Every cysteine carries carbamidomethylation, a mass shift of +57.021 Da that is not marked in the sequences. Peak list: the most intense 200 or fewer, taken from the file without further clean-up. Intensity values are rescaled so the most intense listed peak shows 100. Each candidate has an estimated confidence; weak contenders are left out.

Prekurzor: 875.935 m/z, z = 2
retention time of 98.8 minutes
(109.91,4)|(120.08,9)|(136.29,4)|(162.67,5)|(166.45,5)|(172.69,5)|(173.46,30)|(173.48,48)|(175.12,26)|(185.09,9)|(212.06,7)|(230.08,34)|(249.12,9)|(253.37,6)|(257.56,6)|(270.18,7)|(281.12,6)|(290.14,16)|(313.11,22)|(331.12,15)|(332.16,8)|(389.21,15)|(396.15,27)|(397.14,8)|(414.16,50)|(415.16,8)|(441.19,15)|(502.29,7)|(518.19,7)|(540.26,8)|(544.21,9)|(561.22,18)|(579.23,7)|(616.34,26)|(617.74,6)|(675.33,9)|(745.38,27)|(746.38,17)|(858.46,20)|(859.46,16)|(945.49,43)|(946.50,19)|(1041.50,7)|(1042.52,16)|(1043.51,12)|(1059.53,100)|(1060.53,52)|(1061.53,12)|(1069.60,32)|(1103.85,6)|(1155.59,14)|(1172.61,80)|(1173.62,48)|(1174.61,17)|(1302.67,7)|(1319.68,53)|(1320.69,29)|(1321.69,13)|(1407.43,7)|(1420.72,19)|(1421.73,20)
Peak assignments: 175.12 -> y1, 290.14 -> y2, 389.21 -> y3, 502.29 -> y4, 616.34 -> y5, 745.38 -> y6, 858.46 -> y7, 945.49 -> y8, 1059.53 -> y9, 1172.61 -> y10, 1319.68 -> y11, 1420.72 -> y12, 230.08 -> b2, 331.12 -> b3, 579.23 -> b5, 1042.52 -> y9-NH3, 1155.59 -> y10-NH3, 212.06 -> b2-H2O, 313.11 -> b3-H2O, 414.16 -> b4-H2O, 561.22 -> b5-H2O, 249.12 -> int. TF, 120.08 -> immonium F, 415.16 -> b4-H2O M+1, 746.38 -> y6 M+1, 859.46 -> y7 M+1, 946.50 -> y8 M+1, 1060.53 -> y9 M+1, 1061.53 -> y9 M+2, 1173.62 -> y10 M+1, 1174.61 -> y10 M+2, 1320.69 -> y11 M+1, 1321.69 -> y11 M+2, 1421.73 -> y12 M+1
Candidate peptides:
1. DNTTFLNSIENLVDR	almost certain
PTMs: none
Chemical formula: C74H119N21O28
Calculated monoisotopic mass: 1749.8533 Da
Intensity explained: 75%
Cleavages seen: 13 of 14
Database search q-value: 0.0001
Protein match: Arginine deiminase type-2 (ROHU_011316, A0A498LR20)
Protein positions: 272-286
Residues the ladder does not order: D1-N2

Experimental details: Sample: Labeo rohita. Sample conditions: material: intestine tissue; treatment: vehicle (PBS injection); time: 48 hours post infection. Proteins were proteolysed with trypsin. Spectra from Orbitrap Fusion, fragmentation method HCD.